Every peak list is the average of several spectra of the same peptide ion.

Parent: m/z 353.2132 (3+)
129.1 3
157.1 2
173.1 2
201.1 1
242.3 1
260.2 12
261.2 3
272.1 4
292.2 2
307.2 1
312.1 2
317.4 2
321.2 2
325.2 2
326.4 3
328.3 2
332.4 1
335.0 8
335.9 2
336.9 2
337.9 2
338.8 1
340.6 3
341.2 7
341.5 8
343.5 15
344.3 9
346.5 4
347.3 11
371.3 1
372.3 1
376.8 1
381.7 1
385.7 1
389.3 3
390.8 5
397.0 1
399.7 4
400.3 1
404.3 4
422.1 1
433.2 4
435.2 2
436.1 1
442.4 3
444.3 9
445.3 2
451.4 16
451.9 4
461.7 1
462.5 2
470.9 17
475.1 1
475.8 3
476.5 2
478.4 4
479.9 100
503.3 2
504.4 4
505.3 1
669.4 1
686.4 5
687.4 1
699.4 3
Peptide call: VGSKPTVELK
Conf.: 98%
PTMs: none; Formula: C47H84N12O15; Share of listed intensity explained: 55%; Protein match: DNA-directed RNA polymerase I subunit rpa34 (rpa34, Q9USZ4); Order taken from the database: S3-K4, P5-V7, L9-K10
Fragment assignments:
479.9  y(9)^2
470.9  y(9)-H2O^2
451.4  y(8)^2
343.5  y(6)^2
260.2  y(2)
347.3  precursor-H2O^3
686.4  y(6)
389.3  y(3)
157.1  b(2)
687.4  y(6) iso1

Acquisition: In terms of species, the sample is from Schizosaccharomyces pombe. The spectra were recorded with CID fragmentation. Low-resolution MS/MS; allow 0.5 m/z on fragment masses.